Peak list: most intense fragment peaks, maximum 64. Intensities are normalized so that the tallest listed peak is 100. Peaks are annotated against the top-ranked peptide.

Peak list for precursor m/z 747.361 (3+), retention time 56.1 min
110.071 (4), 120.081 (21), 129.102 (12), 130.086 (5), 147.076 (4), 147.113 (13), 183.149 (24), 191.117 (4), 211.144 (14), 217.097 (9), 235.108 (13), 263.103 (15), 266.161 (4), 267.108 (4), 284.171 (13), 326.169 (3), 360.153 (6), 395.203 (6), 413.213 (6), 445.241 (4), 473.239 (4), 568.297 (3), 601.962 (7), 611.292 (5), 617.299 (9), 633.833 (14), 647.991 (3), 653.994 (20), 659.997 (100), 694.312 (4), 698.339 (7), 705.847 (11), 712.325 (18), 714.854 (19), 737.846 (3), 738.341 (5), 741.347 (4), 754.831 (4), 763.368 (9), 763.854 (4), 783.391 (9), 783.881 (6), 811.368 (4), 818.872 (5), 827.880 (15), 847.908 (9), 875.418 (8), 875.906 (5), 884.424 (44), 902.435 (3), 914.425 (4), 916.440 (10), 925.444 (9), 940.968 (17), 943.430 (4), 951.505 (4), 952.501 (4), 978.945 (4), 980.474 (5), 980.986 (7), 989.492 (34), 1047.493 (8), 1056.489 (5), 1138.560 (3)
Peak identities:
660.00  y17^3
884.42  y15^2
989.49  y17^2
183.15  int(PI-CO)
120.08  imm F
712.33  y6
940.97  y16^2
263.10  b2
827.88  y14^2
211.14  int(PI)
147.11  y1
284.17  y2
235.11  a2
129.10  y1-H2O
705.85  y12^2
847.91  b15-H2O^2
875.42  y15-H2O^2
1047.49  b18^2
980.99  y17-NH3^2
698.34  y18^3
413.21  y3
395.20  y3-H2O
360.15  b3
875.91  y15-NH3^2
130.09  y1-NH3
818.87  y14-H2O^2
267.11  int(EH)
694.31  y6-H2O
473.24  b4
445.24  a4
266.16  y2-H2O
110.07  imm H
326.17  int(DPI)
568.30  int(PIIED)
Proposed peptide: FDPIIEDRHGGYKPSDEHK
How sure: 0.99
Other possibilities: nothing close
Modified residues: none | Formula: C99H146N28O32 | Intensity explained: 70% | Bond coverage: 10 of 18 | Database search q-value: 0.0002 | From protein: Creatine kinase B-type (CKB, P12277) | Precursor neutral mass: 2239.061 Da | Stretches of unproven order: E6-D7, R8-K13, P14-D16

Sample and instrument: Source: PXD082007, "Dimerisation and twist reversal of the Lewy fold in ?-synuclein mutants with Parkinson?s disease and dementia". Material from Homo sapiens was analysed. Cleaved with trypsin. The fragments were produced by HCD.